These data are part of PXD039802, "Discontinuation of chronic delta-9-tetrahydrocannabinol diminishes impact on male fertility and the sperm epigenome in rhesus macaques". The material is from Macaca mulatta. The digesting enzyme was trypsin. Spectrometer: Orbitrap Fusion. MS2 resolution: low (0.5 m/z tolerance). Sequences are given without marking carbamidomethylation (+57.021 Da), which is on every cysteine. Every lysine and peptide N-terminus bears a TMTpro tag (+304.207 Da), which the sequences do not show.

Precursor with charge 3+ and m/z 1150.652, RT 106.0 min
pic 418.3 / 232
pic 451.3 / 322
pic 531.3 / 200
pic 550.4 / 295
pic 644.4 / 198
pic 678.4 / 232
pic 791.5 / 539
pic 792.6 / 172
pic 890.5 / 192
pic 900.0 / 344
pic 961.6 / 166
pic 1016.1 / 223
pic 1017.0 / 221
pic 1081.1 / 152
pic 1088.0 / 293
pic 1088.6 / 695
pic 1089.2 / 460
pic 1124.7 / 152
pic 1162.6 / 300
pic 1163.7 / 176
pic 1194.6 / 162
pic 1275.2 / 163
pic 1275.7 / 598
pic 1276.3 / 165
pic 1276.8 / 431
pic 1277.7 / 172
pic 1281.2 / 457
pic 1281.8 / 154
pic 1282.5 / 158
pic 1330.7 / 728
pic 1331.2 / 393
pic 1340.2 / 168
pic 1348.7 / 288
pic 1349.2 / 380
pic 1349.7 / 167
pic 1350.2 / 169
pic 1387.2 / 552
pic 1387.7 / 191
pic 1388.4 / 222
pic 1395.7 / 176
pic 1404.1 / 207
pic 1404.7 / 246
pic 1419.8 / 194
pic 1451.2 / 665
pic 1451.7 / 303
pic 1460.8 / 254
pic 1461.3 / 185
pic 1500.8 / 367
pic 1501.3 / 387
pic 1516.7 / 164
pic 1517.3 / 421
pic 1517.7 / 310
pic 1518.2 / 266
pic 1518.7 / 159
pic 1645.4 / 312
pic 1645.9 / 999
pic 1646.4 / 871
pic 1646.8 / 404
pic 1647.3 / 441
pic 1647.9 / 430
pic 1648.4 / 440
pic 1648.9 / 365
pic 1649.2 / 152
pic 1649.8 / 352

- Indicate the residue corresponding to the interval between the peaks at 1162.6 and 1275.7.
  gap=113.1; residue=leucine or isoleucine (L/I); residue mass=113.1

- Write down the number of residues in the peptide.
  The peptide has 25 residues.

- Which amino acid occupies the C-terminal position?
  Lysine, i.e. K.

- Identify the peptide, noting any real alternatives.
    IIIQNFEIPTTANRDEEVTAVLQVK - 0.99

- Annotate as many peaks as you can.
  b1 at 418.3, y1 at 451.3, b2 at 531.3, y2 at 550.4, b3 at 644.4, y3 at 678.4, y4 at 791.5, y4 iso1 at 792.6, y5 at 890.5, y6 at 961.6, b15++ at 1016.1, y17++ at 1088.6, b7 at 1162.6, b7 iso1 at 1163.7, b18++ at 1194.6, b8 at 1275.7, y20++ at 1282.5, b21++ at 1330.7, y21++ at 1340.2, b22++ at 1387.2, y22++ at 1404.1, y10 at 1419.8, b23++ at 1451.2, b24++ at 1500.8, y24++ at 1517.3, b12 at 1645.9